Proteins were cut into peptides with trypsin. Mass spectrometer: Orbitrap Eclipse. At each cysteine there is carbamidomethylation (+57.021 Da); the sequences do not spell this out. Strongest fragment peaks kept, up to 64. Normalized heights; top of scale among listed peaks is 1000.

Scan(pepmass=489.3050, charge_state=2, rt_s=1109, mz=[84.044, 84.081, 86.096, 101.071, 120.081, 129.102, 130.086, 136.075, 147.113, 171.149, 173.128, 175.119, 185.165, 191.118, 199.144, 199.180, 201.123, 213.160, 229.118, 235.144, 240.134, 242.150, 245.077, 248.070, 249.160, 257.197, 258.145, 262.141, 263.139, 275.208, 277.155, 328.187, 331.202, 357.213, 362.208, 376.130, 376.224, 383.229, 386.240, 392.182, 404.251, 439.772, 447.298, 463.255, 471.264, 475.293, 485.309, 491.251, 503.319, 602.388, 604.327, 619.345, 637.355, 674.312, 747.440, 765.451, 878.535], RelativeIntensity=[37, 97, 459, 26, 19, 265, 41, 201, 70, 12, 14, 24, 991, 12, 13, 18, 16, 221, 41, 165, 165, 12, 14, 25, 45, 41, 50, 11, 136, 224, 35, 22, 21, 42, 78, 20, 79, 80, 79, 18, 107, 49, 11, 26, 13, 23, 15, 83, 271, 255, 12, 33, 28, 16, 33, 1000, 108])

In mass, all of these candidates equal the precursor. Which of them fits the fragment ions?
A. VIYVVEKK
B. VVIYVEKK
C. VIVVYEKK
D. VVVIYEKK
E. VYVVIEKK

VIYVVEKK, listed as A. Matching b and y ions: 12 for A, 8 for B, 8 for C, 6 for D and 7 for E.

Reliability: almost certain, 99%
Fragment ions: 765.451 -> y(6); 185.165 -> a(2); 86.096 -> Imm-L/I; 503.319 -> y(4); 129.102 -> y(1)-18; 602.388 -> y(5); 275.208 -> y(2); 213.160 -> b(2); 136.075 -> Imm-Y; 240.134 -> EK-18 internal; 235.144 -> YV-28 internal; 263.139 -> YV internal; 878.535 -> y(7); 404.251 -> y(3); 84.081 -> Imm-K-17; 491.251 -> YVVE internal; 383.229 -> y(6)^2+; 376.224 -> b(3); 386.240 -> y(3)-18; 362.208 -> YVV internal; 147.113 -> y(1); 258.145 -> EK internal; 439.772 -> y(7)^2+; 249.160 -> IY-28 internal; 357.213 -> VEK internal; 229.118 -> VE internal; 130.086 -> y(1)-17; 257.197 -> y(2)-18; 84.044 -> Imm-E-18; 277.155 -> IY internal; 747.440 -> y(6)-18; 475.293 -> b(4); 328.187 -> VVE internal; 201.123 -> VE-28 internal; 485.309 -> y(4)-18; 199.144 -> VV internal; 171.149 -> VV-28 internal; 447.298 -> a(4)